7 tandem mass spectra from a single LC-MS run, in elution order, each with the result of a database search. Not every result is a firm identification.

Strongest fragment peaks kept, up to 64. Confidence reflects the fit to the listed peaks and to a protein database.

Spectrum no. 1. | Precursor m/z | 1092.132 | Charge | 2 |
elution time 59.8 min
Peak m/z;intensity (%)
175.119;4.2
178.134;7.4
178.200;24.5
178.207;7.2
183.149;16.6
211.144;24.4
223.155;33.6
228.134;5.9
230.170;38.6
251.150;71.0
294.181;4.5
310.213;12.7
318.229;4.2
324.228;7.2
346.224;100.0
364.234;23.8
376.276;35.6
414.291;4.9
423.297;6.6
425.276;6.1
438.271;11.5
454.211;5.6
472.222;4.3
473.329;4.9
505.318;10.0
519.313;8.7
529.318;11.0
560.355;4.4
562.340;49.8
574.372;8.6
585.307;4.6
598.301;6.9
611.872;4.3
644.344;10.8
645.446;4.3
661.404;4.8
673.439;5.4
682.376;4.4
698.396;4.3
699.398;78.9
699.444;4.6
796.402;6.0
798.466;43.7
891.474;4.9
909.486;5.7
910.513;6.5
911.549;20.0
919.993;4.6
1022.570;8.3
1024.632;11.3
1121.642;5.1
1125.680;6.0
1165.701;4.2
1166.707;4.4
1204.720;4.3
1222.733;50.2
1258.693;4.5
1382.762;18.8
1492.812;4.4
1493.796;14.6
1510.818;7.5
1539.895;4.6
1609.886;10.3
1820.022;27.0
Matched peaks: 346.224 -> b3-H2O | 699.398 -> y4 | 251.150 -> b2 | 1222.733 -> y9 | 562.340 -> y3 | 798.466 -> y5 | 230.170 -> cleaved tag | 376.276 -> y1 | 223.155 -> a2 | 1820.022 -> y14 | 211.144 -> internal LP | 364.234 -> b3 | 911.549 -> y6 | 1382.762 -> y10 | 183.149 -> internal LP-CO | 1493.796 -> y11-NH3 | 310.213 -> internal PLV | 438.271 -> internal PLVQ | 1024.632 -> y7 | 1609.886 -> y12 | 505.318 -> y2 | 574.372 -> b5 | 1510.818 -> y11 | 324.228 -> internal LLP | 598.301 -> internal PLVQC(cam) | 423.297 -> internal LPLV | 910.513 -> y14++ | 425.276 -> internal PTLI | 1125.680 -> y8 | 228.134 -> internal VQ | 673.439 -> b6 | 661.404 -> internal PTLIVH | 682.376 -> y4-NH3 | 1492.812 -> y11-H2O | 645.446 -> a6 | 472.222 -> internal C(cam)PTL | 1204.720 -> y9-H2O | 611.872 -> y9++
Shortlist:
  HLLPLVQC(cam)PTLIVHGEK(tmt) [0.99]
Cleavages seen: 14 of 16

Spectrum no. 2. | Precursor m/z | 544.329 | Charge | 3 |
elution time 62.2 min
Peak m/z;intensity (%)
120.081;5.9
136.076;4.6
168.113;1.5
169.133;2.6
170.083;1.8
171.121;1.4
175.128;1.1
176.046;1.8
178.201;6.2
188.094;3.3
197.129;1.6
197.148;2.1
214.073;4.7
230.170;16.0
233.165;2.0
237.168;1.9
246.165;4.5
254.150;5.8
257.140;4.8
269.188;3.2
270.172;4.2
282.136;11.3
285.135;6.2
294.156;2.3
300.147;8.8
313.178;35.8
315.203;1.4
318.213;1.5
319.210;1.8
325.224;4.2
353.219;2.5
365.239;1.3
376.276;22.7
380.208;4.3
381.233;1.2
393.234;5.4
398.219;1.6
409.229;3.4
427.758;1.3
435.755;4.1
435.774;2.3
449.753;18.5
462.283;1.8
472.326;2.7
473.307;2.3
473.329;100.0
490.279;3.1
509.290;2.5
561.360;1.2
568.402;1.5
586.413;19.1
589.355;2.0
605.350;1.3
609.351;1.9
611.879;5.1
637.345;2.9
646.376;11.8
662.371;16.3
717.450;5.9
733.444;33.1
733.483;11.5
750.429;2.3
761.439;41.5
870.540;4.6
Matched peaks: 473.329 -> y2 | 761.439 -> b5 | 733.444 -> a5 | 376.276 -> y1 | 586.413 -> y3 | 449.753 -> b6++ | 662.371 -> b4 | 230.170 -> cleaved tag | 733.483 -> y4 | 285.135 -> internal HF | 120.081 -> imm. F | 393.234 -> b1 | 257.140 -> internal HF-CO | 136.076 -> imm. Y | 870.540 -> y5 | 294.156 -> internal GVH | 435.774 -> y5++ | 237.168 -> y2++ | 398.219 -> internal HFL | 568.402 -> y3-H2O | 605.350 -> b3 | 365.239 -> a1
Shortlist:
  (tmt)-YP(ox)VGVHFLPK(tmt) [0.55]
  something else [0.45]

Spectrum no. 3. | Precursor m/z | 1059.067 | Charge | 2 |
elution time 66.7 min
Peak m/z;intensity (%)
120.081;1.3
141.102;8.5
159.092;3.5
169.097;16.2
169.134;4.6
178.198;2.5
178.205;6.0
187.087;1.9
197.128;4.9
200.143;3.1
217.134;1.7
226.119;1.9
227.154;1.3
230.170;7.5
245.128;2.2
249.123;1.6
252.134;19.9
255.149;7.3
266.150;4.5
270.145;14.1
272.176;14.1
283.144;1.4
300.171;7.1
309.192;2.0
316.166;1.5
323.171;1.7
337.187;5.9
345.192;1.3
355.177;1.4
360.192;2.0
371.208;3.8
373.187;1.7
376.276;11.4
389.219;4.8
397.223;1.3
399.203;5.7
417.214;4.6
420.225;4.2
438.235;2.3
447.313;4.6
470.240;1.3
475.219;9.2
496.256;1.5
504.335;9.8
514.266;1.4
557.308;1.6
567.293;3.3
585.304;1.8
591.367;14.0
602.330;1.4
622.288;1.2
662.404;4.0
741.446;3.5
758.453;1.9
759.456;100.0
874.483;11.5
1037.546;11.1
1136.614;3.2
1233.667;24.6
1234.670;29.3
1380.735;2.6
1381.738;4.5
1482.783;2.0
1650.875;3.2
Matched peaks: 759.456 -> y6 | 1234.670 -> y10 13C | 1233.667 -> y10 | 252.134 -> internal PAT-H2O | 169.097 -> internal PA | 270.145 -> internal PAT | 272.176 -> a2 | 591.367 -> y4 | 874.483 -> y7 | 376.276 -> y1 | 1037.546 -> y8 | 504.335 -> y3 | 475.219 -> internal PVYD | 141.102 -> internal PA-CO | 230.170 -> cleaved tag | 300.171 -> b2 | 337.187 -> internal PAPA | 197.128 -> internal PV | 447.313 -> y2 | 417.214 -> internal PATF | 169.134 -> internal PV-CO | 266.150 -> internal PAP | 662.404 -> y5 | 741.446 -> y6-H2O | 159.092 -> imm. W | 1136.614 -> y9 | 1380.735 -> y11 | 438.235 -> internal PAPAT | 245.128 -> internal FP | 360.192 -> internal PVY | 585.304 -> internal PAPATF | 217.134 -> internal FP-CO | 249.123 -> internal TF | 514.266 -> internal PATFP | 120.081 -> imm. F | 397.223 -> b3
Shortlist:
  WLPAPATFPVYDPASGAK(tmt) [0.99]
Cleavages seen: 13 of 17

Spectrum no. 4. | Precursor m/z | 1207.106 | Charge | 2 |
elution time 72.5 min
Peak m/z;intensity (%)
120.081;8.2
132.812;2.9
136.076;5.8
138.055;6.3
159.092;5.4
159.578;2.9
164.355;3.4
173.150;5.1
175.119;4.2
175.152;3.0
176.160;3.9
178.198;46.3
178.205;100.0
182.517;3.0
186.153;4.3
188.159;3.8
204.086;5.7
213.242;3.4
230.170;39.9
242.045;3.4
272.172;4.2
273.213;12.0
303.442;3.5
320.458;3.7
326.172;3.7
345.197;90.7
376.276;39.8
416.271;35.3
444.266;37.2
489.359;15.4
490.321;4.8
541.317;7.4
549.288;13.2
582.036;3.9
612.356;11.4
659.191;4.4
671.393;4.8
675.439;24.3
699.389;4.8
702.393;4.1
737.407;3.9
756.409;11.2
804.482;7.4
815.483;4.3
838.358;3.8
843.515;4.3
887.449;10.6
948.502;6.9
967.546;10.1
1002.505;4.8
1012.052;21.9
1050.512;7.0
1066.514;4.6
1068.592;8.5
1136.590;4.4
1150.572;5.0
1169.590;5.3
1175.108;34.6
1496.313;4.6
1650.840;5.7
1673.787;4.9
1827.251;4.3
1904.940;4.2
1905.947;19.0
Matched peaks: 345.197 -> b1 | 230.170 -> cleaved tag | 376.276 -> y1 | 444.266 -> b2 | 416.271 -> a2 | 675.439 -> y3 | 1905.947 -> y14-CH4SO 13C | 489.359 -> y2 | 612.356 -> b4 | 756.409 -> b6 | 887.449 -> b7 | 967.546 -> y5 | 1068.592 -> y6 | 120.081 -> imm. F | 541.317 -> b3 | 804.482 -> y4 | 1050.512 -> b8 | 136.076 -> imm. Y | 159.092 -> imm. W | 699.389 -> b5 | 671.393 -> a5 | 1904.940 -> y14-CH4SO
Shortlist:
  (tmt)-DVPASGMYFM(ox)TYEWLK(tmt) isolated at M+1 [0.95]
Cleavages seen: 14 of 15

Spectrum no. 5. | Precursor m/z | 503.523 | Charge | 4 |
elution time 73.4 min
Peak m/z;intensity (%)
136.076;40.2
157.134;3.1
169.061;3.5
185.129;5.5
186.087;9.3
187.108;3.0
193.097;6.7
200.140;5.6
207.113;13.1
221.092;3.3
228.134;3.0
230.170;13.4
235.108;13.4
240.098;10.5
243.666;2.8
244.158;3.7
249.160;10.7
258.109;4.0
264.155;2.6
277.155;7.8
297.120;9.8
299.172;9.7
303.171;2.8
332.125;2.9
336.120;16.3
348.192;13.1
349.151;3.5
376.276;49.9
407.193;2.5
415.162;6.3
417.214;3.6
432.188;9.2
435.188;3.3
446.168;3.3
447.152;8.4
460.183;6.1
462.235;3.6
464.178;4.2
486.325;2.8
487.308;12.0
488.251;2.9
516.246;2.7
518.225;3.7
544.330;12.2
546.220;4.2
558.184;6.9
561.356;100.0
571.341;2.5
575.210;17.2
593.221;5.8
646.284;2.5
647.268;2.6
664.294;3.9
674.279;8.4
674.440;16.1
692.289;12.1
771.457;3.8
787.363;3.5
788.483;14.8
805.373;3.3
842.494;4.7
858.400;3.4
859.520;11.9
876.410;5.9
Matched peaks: 561.356 -> y3 | 376.276 -> y1 | 136.076 -> imm. Y | 575.210 -> b5-H2O | 336.120 -> internal GYD | 674.440 -> y4 | 788.483 -> y5 | 230.170 -> cleaved tag | 235.108 -> internal AY | 207.113 -> internal AY-CO | 348.192 -> internal IAY | 544.330 -> y3-NH3 | 692.289 -> b6 | 487.308 -> y2-NH3 | 859.520 -> y6 | 249.160 -> internal YL-CO | 240.098 -> b2-H2O | 297.120 -> b3-H2O | 299.172 -> internal LAN | 186.087 -> internal QG | 674.279 -> b6-H2O | 277.155 -> internal YL | 193.097 -> internal GY-CO | 460.183 -> b4-H2O | 876.410 -> b8 | 593.221 -> b5 | 200.140 -> internal NI-CO | 185.129 -> internal IA | 842.494 -> y6-NH3 | 464.178 -> internal QGYD | 258.109 -> b2 | 664.294 -> a6 | 771.457 -> y5-NH3 | 244.158 -> y2-NH3++ | 462.235 -> internal YLAN | 349.151 -> internal QGY | 787.363 -> b7-H2O | 858.400 -> b8-H2O | 435.188 -> internal GYDV | 221.092 -> internal GY | 805.373 -> b7 | 157.134 -> internal IA-CO | 228.134 -> internal NI | 486.325 -> y2-H2O
Shortlist:
  EQGYDVIAYLANIGQK(tmt) [0.99]
Cleavages seen: 10 of 15

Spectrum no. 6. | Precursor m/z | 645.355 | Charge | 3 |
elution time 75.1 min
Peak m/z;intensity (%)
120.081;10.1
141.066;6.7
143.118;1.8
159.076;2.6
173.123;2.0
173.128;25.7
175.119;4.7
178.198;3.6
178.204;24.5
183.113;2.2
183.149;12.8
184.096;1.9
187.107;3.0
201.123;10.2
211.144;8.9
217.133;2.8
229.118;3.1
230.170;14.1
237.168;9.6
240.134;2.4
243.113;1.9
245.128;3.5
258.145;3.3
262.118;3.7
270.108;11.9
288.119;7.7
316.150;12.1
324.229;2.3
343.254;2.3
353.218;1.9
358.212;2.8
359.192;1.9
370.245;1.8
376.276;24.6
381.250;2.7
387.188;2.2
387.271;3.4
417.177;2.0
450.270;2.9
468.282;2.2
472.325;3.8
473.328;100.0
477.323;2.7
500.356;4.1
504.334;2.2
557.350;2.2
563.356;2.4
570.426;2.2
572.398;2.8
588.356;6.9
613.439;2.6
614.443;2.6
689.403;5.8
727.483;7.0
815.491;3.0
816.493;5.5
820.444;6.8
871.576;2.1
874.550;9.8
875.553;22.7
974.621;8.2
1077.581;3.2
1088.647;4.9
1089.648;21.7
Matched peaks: 473.328 -> y2 | 173.128 -> internal SL-CO | 376.276 -> y1 | 230.170 -> cleaved tag | 183.149 -> internal PI-CO | 270.108 -> b3-H2O | 201.123 -> internal SL | 120.081 -> imm. F | 237.168 -> y2++ | 211.144 -> internal PI | 288.119 -> b3 | 588.356 -> y3 | 820.444 -> y5 | 141.066 -> b2-H2O | 689.403 -> y4 | 245.128 -> internal FP | 258.145 -> internal LGS | 1077.581 -> y8 | 229.118 -> internal EV | 358.212 -> internal FPI | 217.133 -> internal FP-CO | 381.250 -> internal PILG | 159.076 -> b2 | 240.134 -> internal LGS-H2O | 324.229 -> internal PIL | 468.282 -> internal PILGS | 183.113 -> internal SL-H2O | 387.188 -> b4 | 359.192 -> a4
Shortlist:
  GTEVFPILGSLMTDPK(tmt) [0.99]
Cleavages seen: 9 of 15

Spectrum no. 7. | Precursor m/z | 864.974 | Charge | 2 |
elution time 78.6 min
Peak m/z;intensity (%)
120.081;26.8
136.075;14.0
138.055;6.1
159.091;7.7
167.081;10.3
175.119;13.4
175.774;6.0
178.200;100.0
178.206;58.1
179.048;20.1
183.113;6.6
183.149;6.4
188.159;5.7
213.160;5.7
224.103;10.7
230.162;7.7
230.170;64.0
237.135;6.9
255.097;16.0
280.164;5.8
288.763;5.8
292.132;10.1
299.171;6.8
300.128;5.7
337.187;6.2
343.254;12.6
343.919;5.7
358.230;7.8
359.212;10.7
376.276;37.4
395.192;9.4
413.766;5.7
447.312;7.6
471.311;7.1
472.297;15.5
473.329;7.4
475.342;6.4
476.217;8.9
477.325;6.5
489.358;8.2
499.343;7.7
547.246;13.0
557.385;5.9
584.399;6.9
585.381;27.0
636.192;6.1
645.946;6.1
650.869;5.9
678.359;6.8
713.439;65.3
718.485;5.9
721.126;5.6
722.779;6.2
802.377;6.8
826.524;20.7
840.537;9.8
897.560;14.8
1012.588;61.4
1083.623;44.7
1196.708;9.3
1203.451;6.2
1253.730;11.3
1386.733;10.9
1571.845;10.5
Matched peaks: 713.439 -> b4 | 230.170 -> cleaved tag | 1012.588 -> b7 | 1083.623 -> b8 | 585.381 -> b3 | 826.524 -> b5 | 179.048 -> y1 | 472.297 -> b2 | 897.560 -> b6 | 1253.730 -> b10 | 359.212 -> b1 | 292.132 -> y2 | 1196.708 -> b9 | 476.217 -> y4 | 557.385 -> a3
Shortlist:
  (tmt)-ELLQLADALGPSIC(cam) [0.99]
Cleavages seen: 12 of 13

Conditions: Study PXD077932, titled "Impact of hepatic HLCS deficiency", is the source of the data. The sample is from Mus musculus. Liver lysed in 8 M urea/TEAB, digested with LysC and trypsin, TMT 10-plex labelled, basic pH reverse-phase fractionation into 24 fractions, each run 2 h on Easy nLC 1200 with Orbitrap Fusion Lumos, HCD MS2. The sample: run type: fraction series; material: liver; genotype: Hlcs floxed; time: 24 h fasted; tmt mix: eGFP-injected control and iCre-injected Hlcs liver knockout; fraction: 8. The sample was digested using trypsin. Data were collected with HCD fragmentation on Orbitrap Fusion Lumos.